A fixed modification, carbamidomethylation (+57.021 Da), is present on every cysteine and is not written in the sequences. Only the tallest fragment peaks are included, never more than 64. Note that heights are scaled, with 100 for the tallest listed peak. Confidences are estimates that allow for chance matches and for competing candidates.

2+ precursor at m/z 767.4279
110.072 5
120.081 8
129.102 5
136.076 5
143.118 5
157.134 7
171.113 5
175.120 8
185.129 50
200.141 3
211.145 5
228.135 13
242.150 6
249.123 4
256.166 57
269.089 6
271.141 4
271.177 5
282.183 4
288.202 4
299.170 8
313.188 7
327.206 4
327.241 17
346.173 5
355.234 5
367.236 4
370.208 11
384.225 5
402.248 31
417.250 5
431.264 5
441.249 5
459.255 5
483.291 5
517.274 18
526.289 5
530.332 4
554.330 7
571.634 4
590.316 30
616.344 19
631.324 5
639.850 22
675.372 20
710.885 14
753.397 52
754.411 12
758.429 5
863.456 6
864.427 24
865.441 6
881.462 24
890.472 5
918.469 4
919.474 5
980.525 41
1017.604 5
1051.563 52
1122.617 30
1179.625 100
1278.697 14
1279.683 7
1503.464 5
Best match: LAAVGAAVQHVDNLR
Reliability: high, 99%
Theoretical neutral mass: 1532.8423 Da | Stretches of unproven order: none
Peaks accounted for:
m/z 175.120: y1
m/z 288.202: y2
m/z 402.248: y3
m/z 517.274: y4
m/z 616.344: y5
m/z 753.397: y6
m/z 881.462: y7
m/z 980.525: y8
m/z 1051.563: y9
m/z 526.289: y9²⁺
m/z 1122.617: y10
m/z 1179.625: y11
m/z 590.316: y11²⁺
m/z 1278.697: y12
m/z 639.850: y12²⁺
m/z 675.372: y13²⁺
m/z 710.885: y14²⁺
m/z 185.129: b2
m/z 256.166: b3
m/z 355.234: b4
m/z 483.291: b6
m/z 554.330: b7
m/z 1017.604: b11
m/z 271.177: y2-NH3
m/z 863.456: y7-H2O
m/z 864.427: y7-NH3
m/z 157.134: a2
m/z 327.241: a4
m/z 758.429: prec-H2O²⁺
m/z 143.118: int AV-CO
m/z 171.113: int AV
m/z 200.141: int VQ-CO
m/z 228.135: int VQ
m/z 242.150: int AAV
m/z 299.170: int AVQ
m/z 370.208: int AAVQ
m/z 110.072: imm. H

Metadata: The material is from Homo sapiens. Fragmentation mode: HCD.